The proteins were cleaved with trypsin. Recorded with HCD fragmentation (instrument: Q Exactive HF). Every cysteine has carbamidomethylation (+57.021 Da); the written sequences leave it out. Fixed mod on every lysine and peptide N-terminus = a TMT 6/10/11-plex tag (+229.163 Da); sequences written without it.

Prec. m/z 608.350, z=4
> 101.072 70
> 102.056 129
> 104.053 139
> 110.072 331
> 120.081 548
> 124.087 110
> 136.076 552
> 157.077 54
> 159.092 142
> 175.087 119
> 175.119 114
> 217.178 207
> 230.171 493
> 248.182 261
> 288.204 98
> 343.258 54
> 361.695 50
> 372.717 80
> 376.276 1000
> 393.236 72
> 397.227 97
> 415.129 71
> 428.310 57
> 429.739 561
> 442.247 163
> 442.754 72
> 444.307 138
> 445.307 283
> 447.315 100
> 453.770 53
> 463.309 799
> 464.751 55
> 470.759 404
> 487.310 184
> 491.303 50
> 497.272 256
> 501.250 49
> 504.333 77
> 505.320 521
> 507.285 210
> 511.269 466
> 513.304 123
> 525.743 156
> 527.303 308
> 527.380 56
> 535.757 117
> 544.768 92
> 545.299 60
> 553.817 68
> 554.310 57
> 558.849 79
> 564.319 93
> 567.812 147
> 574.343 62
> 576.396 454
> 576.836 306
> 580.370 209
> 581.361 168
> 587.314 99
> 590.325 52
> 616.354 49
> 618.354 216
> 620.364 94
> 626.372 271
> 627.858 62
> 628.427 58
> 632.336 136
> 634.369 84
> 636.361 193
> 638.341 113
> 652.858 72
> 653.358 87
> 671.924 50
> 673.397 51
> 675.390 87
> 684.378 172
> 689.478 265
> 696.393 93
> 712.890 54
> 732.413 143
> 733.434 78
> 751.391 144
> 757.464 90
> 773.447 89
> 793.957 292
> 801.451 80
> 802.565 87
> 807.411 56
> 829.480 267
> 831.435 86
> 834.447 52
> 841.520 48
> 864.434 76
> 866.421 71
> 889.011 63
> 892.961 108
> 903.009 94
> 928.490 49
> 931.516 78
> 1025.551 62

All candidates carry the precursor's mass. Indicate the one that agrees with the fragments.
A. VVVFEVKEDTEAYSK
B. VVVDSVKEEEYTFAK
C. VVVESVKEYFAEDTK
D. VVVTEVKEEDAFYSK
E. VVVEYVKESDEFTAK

(D)

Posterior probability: 0.99
Interpreted peaks:
  102.06 imm E
  120.08 imm F
  136.08 imm Y
  230.17 tag ion
  376.28 y1
  428.31 b2
  463.31 y2
  527.38 b3
  544.77 y7^2+
  616.35 internal KEE
  626.37 y3
  628.43 b4
  671.92 b8^2+
  757.46 b5
  773.45 y4
  793.96 b10^2+
  829.48 b11^2+
  892.96 y11-H2O^2+
  903.01 b12^2+